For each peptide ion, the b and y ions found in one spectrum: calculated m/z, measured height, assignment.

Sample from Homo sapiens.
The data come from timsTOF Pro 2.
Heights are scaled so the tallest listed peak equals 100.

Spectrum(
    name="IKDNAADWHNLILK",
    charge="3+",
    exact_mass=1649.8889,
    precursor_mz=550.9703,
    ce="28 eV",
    mz_array=np.array([242.186, 260.197, 462.277, 542.293, 555.309, 583.273, 590.827, 600.408, 639.815, 647.849, 696.357, 705.362, 728.357, 737.467, 769.410, 914.437, 923.546, 1038.573, 1109.610, 1180.647]),
    intensity_array=np.array([40, 48, 100, 39, 19, 57, 41, 40, 78, 48, 43, 61, 71, 11, 99, 35, 30, 26, 17, 31]),
    ann=["b2", "y2", "y7^2", "b5", "y9^2", "b10^2", "y10^2", "y5", "b11^2", "y11^2", "b12^2", "y12^2", "b7", "y6", "y13^2", "b8", "y7", "y8", "y9", "y10"]
)

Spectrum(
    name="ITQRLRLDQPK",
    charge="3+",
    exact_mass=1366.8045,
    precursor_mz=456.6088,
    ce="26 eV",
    mz_array=np.array([244.166, 343.198, 372.224, 384.746, 487.251, 498.801, 499.299, 513.314, 562.830, 577.344, 600.335, 611.357, 627.867, 768.484]),
    intensity_array=np.array([2, 14, 16, 36, 20, 100, 30, 30, 40, 25, 20, 33, 17, 15]),
    ann=["y2", "b3", "y3", "b6^2", "y4", "b8^2", "b4", "y8^2", "b9^2", "y9^2", "y5", "b10^2", "y10^2", "b6"]
)

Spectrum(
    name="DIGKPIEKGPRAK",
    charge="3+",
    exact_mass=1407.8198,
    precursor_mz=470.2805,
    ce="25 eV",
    mz_array=np.array([229.118, 264.666, 374.251, 471.304, 498.303, 528.325, 562.351, 590.862, 596.346, 656.420, 753.414, 785.463, 881.509, 898.547, 995.600]),
    intensity_array=np.array([27, 33, 25, 16, 61, 21, 35, 100, 18, 23, 11, 22, 2, 16, 18]),
    ann=["b2", "y5^2", "y3", "y4", "y9^2", "y5", "y10^2", "y11^2", "b11^2", "y6", "b7", "y7", "b8", "y8", "y9"]
)

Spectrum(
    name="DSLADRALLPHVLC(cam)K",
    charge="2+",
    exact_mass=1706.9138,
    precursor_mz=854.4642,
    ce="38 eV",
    mz_array=np.array([307.143, 420.228, 656.355, 753.408, 842.437, 955.521, 1288.701]),
    intensity_array=np.array([100, 83, 53, 69, 96, 48, 20]),
    ann=["y2", "y3", "y5", "y6", "b8", "b9", "b12"]
)

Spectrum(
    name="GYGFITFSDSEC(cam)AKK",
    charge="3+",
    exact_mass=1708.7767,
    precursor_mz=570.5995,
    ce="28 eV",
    mz_array=np.array([278.114, 462.708, 506.276, 536.242, 538.266, 586.766, 635.318, 639.314, 643.308, 716.842, 722.350, 745.353, 837.377, 873.414, 924.409, 1071.478, 1172.525, 1285.609]),
    intensity_array=np.array([12, 20, 17, 31, 17, 50, 19, 19, 33, 16, 22, 100, 14, 13, 39, 29, 20, 5]),
    ann=["b3", "y8^2", "y4", "y9^2", "b5", "y10^2", "y5", "b6", "y11^2", "y12^2", "y6", "y13^2", "y7", "b8", "y8", "y9", "y10", "y11"]
)

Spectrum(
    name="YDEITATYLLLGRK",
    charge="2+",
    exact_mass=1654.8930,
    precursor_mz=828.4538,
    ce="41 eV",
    mz_array=np.array([279.098, 360.235, 408.140, 473.319, 521.224, 586.404, 622.272, 693.309, 699.488, 794.357, 862.551, 963.599, 1034.636, 1070.504, 1135.683, 1183.588, 1248.767, 1492.837]),
    intensity_array=np.array([57, 75, 100, 46, 51, 77, 100, 65, 36, 35, 57, 65, 41, 12, 27, 44, 40, 32]),
    ann=["b2", "y3", "b3", "y4", "b4", "y5", "b5", "b6", "y6", "b7", "y7", "y8", "y9", "b9", "y10", "b10", "y11", "y13"]
)

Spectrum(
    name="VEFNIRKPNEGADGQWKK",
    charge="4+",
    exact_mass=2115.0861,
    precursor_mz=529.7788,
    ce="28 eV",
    mz_array=np.array([229.118, 231.147, 275.208, 323.687, 376.187, 380.211, 381.201, 416.719, 444.259, 445.230, 461.287, 490.230, 492.785, 509.751, 549.806, 566.773, 589.346, 603.314, 614.328, 615.299, 642.838, 646.367, 678.357, 679.347, 735.870, 757.397, 759.415, 761.394, 764.381, 813.939, 828.410, 832.431, 870.961, 887.510, 889.453, 921.450, 944.495, 984.562, 1018.495, 1098.605, 1132.538, 1229.591, 1357.686, 1470.734]),
    intensity_array=np.array([19, 23, 51, 57, 18, 20, 4, 39, 33, 33, 82, 18, 16, 9, 25, 19, 15, 15, 24, 23, 27, 100, 27, 20, 46, 21, 11, 59, 24, 39, 21, 37, 54, 22, 64, 8, 42, 16, 29, 9, 7, 18, 7, 12]),
    ann=["b2", "y3^2", "y2", "y5^2", "b3", "b6^2", "y6^2", "y7^2", "b7^2", "y8^2", "y3", "b4", "b8^2", "y9^2", "b9^2", "y10^2", "y4", "b5", "b10^2", "y11^2", "b11^2", "y5", "b12^2", "y12^2", "b13^2", "y13^2", "b6", "y6", "b14^2", "y14^2", "b15^2", "y7", "y15^2", "b7", "y8", "b16^2", "y16^2", "b8", "y9", "b9", "y10", "y11", "y12", "b13"]
)

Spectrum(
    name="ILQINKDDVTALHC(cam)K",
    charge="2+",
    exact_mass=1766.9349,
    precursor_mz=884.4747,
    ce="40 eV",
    mz_array=np.array([355.234, 444.202, 468.318, 557.286, 628.324, 729.371, 825.483, 943.467, 1140.626, 1211.663, 1300.631, 1324.747, 1413.715]),
    intensity_array=np.array([41, 43, 100, 34, 41, 57, 6, 28, 18, 30, 29, 72, 50]),
    ann=["b3", "y3", "b4", "y4", "y5", "y6", "b7", "y8", "b10", "b11", "y11", "b12", "y12"]
)

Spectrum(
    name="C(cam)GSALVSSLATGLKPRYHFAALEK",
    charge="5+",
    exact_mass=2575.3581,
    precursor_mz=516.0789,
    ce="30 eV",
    mz_array=np.array([276.155, 305.091, 376.129, 389.239, 460.277, 489.213, 531.314, 567.806, 588.281, 616.333, 675.313, 678.382, 680.380, 736.922, 765.433, 815.441, 815.957, 851.475, 908.017, 1215.634, 1231.658, 1359.753]),
    intensity_array=np.array([12, 26, 54, 40, 45, 34, 77, 43, 36, 56, 21, 25, 67, 53, 66, 28, 36, 100, 38, 51, 9, 32]),
    ann=["y2", "b3", "b4", "y3", "y4", "b5", "y5", "y9^2", "b6", "y10^2", "b7", "y6", "y11^2", "y12^2", "y13^2", "y7", "y14^2", "y15^2", "y16^2", "b23^2", "y10", "y11"]
)

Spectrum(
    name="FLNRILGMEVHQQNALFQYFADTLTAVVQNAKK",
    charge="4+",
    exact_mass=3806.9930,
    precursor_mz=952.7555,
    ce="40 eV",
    mz_array=np.array([275.208, 460.288, 588.346, 644.388, 655.856, 679.886, 687.415, 786.483, 840.936, 857.520, 932.996, 945.534, 958.568, 1006.530, 1029.057, 1064.575, 1070.560, 1121.597, 1152.091, 1173.645, 1185.626, 1225.625, 1249.656, 1318.185, 1358.764]),
    intensity_array=np.array([100, 60, 26, 31, 34, 100, 48, 72, 52, 39, 54, 56, 51, 58, 5, 45, 53, 69, 46, 35, 69, 55, 54, 75, 33]),
    ann=["y2", "y4", "y5", "b5", "b11^2", "y13^2", "y6", "y7", "b14^2", "y8", "b16^2", "b8", "y9", "b17^2", "y18^2", "y19^2", "b18^2", "y20^2", "b19^2", "b10", "y21^2", "b20^2", "y22^2", "y23^2", "y13"]
)

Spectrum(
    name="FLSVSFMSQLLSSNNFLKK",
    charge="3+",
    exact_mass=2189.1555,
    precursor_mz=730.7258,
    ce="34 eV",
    mz_array=np.array([261.160, 348.192, 469.259, 535.360, 649.403, 689.888, 755.408, 763.446, 850.478, 872.459, 921.993, 937.510, 965.509, 1022.532, 1050.594, 1163.678, 1378.769]),
    intensity_array=np.array([83, 50, 41, 17, 54, 42, 56, 33, 25, 66, 56, 64, 100, 15, 25, 44, 46]),
    ann=["b2", "b3", "y8^2", "y4", "y5", "y12^2", "y13^2", "y6", "y7", "y15^2", "y16^2", "y8", "y17^2", "b18^2", "y9", "y10", "y12"]
)

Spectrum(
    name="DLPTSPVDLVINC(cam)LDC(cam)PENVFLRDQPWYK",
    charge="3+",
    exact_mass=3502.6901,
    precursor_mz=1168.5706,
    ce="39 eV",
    mz_array=np.array([310.176, 427.219, 496.255, 514.251, 825.399, 1037.551, 1177.538, 1234.080, 1264.678, 1447.204, 1495.731, 1539.247]),
    intensity_array=np.array([52, 81, 38, 59, 25, 59, 64, 100, 57, 8, 45, 63]),
    ann=["y2", "b4", "y3", "b5", "b8", "b10", "y18^2", "y19^2", "b12", "y23^2", "y24^2", "y25^2"]
)

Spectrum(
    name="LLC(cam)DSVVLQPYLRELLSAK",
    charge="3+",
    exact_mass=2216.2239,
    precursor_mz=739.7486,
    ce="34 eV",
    mz_array=np.array([502.233, 531.350, 546.824, 589.265, 595.351, 659.380, 660.393, 688.333, 715.922, 765.456, 787.402, 814.990, 816.494, 858.506, 900.486, 900.490, 916.020, 996.035, 1000.548, 1028.544, 1052.577, 1189.694, 1430.837]),
    intensity_array=np.array([14, 65, 86, 26, 56, 70, 56, 16, 66, 44, 50, 53, 36, 86, 31, 66, 34, 100, 35, 14, 64, 39, 40]),
    ann=["b4", "y5", "y9^2", "b5", "y10^2", "y11^2", "y6", "b6", "y12^2", "y13^2", "b7", "y14^2", "y7", "y15^2", "b8", "b15^2", "y16^2", "y17^2", "b17^2", "b9", "y18^2", "y10", "y12"]
)

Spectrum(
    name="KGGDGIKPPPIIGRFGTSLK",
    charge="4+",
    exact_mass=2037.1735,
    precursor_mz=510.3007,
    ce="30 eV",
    mz_array=np.array([358.172, 377.216, 415.194, 425.743, 433.248, 489.790, 505.298, 528.278, 530.811, 546.332, 594.859, 643.385, 652.366, 656.373, 691.911, 753.425, 846.483, 850.478, 865.489, 889.999, 978.573, 1060.615, 1091.657, 1188.710, 1285.763]),
    intensity_array=np.array([21, 22, 18, 32, 20, 23, 27, 23, 18, 22, 85, 100, 12, 60, 83, 9, 17, 11, 22, 22, 44, 14, 9, 11, 11]),
    ann=["b4", "b8^2", "b5", "b9^2", "y8^2", "y9^2", "y5", "b6", "b11^2", "y10^2", "y11^2", "y12^2", "y6", "b7", "y13^2", "b8", "b17^2", "b9", "y8", "b18^2", "y9", "b11", "y10", "y11", "y12"]
)